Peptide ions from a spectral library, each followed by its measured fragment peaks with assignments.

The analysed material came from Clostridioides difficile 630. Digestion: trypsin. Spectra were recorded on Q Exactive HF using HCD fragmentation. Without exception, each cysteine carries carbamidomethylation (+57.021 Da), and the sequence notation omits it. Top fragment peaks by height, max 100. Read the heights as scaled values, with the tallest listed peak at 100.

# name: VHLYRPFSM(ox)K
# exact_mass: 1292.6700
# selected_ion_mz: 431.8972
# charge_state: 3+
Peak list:
110.072=100 = immonium H
237.135=54 = b2
497.280=52 = y8-CH4SO++
377.542=49
129.103=47 = y1-H2O
166.061=43
398.875=37 = y9+++
220.108=32
529.281=32 = y8++
251.150=23
130.087=21 = y1-NH3
223.156=20
209.140=19 = a2
147.113=18 = y1
440.738=16 = y7-CH4SO++
865.456=16
488.272=13
164.118=13
565.807=12 = y9-CH4SO++
136.076=12 = immonium Y
371.539=12
764.407=11
561.306=10 = y5-CH4SO
501.761=10
416.202=10
847.449=10
880.469=10 = y7-CH4SO
173.129=10
451.240=9
472.737=9 = y7++
350.220=8 = b3
249.161=7
819.445=7
285.661=7
625.297=7 = y5
752.374=7
649.386=7
677.376=6
393.725=6
138.066=6
746.404=6
944.469=5 = y7
993.545=5
736.415=5
317.183=5 = y3-CH4SO
492.758=5
929.457=5
651.327=5
230.151=5 = y2-CH4SO
533.761=5
120.081=5 = immonium F
303.147=4
881.454=4
734.365=4
781.419=4
642.376=4
279.146=4
133.043=4
178.134=4
597.802=4 = y9++
524.758=4
911.439=4
210.390=3
210.413=3
501.275=2
212.139=2
479.268=2
717.406=2 = y6-CH4SO
437.244=2
112.087=2 = immonium R-NH3
282.146=2
381.181=2 = y3
305.991=2
798.360=2
377.487=2
392.872=2
863.438=2
220.131=2
396.204=2
325.192=2
362.026=2
623.332=2
434.181=2
320.174=2
747.397=2
102.056=2
193.098=2
217.134=2
864.459=2
457.258=2 = b7++
478.765=2
883.437=2
410.565=2 = p-CH4SO+++
557.299=2
414.215=2 = internal HLY
201.123=1
388.207=1
444.202=1
384.710=1
240.134=1
Estimated probability: 0.99